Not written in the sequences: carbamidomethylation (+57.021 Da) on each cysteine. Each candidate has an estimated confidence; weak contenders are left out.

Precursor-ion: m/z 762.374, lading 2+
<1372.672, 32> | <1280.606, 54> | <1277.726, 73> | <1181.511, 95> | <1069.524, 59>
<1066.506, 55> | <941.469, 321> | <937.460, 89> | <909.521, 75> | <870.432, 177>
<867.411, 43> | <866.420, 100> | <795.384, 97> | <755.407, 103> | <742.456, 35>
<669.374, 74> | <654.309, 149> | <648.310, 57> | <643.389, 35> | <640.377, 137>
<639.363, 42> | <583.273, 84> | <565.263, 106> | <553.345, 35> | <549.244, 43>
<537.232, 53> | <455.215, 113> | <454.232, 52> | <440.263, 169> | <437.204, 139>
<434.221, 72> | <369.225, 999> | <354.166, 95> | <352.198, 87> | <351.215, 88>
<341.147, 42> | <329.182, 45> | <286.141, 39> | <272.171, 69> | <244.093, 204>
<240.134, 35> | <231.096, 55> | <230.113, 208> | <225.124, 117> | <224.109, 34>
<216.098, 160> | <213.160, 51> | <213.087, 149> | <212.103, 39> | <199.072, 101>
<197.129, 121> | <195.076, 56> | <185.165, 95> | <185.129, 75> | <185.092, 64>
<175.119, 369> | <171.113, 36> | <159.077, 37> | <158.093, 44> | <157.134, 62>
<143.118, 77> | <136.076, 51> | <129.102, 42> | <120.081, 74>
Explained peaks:
175.119	y_1
272.171	y_2
369.225	y_3
440.263	y_4
553.345	y_5
640.377	y_6
755.407	y_7
870.432	y_8
941.469	y_9
1069.524	y_10
225.124	b_2
354.166	b_3
455.215	b_4
583.273	b_5
654.309	b_6
158.093	y_1-NH3
351.215	y_3-H2O
352.198	y_3-NH3
437.204	b_4-H2O
565.263	b_5-H2O
197.129	a_2
157.134	internal-LA-CO
185.129	internal-LA
212.103	internal-TQ-H2O
213.087	internal-ET-H2O
230.113	internal-TQ
231.096	internal-ET
Best candidate: [Gln->pyro-Glu]-QLETQADDSLAPPR [0.99]
Calculated monoisotopic mass: 1522.7264 Da; Intensity explained: 63%; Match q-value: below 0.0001; Organism: Streptomyces peucetius; Measured neutral mass: 1522.733 Da

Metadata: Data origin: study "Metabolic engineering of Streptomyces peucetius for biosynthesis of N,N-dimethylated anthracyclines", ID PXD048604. The origin of the sample is Streptomyces peucetius subsp. caesius. Digestion was done with trypsin. MS/MS on Q Exactive HF, fragmentation by HCD.